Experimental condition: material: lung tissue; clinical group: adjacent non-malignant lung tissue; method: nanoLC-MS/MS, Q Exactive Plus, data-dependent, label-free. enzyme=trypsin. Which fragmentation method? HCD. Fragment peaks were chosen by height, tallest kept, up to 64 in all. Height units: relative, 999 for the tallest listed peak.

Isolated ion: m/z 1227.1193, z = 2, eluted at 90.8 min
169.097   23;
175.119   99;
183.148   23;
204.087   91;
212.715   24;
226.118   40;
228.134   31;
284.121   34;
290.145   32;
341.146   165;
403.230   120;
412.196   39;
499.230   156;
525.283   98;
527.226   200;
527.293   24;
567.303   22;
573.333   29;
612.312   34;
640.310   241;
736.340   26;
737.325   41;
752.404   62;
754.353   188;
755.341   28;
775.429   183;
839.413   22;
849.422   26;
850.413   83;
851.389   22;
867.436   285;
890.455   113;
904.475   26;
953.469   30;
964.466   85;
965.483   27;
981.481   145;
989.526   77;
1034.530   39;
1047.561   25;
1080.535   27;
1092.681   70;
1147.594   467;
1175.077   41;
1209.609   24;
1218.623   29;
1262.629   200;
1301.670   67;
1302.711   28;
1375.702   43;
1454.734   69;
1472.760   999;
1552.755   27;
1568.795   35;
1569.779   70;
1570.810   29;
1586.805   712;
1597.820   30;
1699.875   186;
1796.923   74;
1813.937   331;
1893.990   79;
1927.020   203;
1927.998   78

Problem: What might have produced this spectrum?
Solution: DPAGWLNINPIN(deam)GTVDTTAVLDR, very strong, 99%

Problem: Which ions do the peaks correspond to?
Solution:
169.10,internal PA
175.12,y1
226.12,internal PAG
228.13,internal LN
284.12,b3
290.15,y2
341.15,b4
403.23,y3
412.20,internal PAGW
499.23,a5
525.28,internal PAGWL
527.23,b5
573.33,y5
612.31,a6
640.31,b6
736.34,b7-H2O
737.33,b7-NH3
754.35,b7
775.43,y7
849.42,b8-H2O
850.41,b8-NH3
867.44,b8
890.46,y8
964.47,b9-NH3
981.48,b9
989.53,y9
1147.59,y11
1218.62,precursor-NH3++
1262.63,y12
1375.70,y13
1454.73,y14-H2O
1472.76,y14
1568.80,y15-H2O
1569.78,y15-NH3
1586.81,y15
1699.88,y16
1796.92,y17-NH3
1813.94,y17
1927.02,y18

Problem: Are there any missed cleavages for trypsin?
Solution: There are none.

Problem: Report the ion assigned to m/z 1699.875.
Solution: For m/z 1699.875, the assignment is y16: the last 16 residues (INPINGTVDTTAVLDR), charge 1+.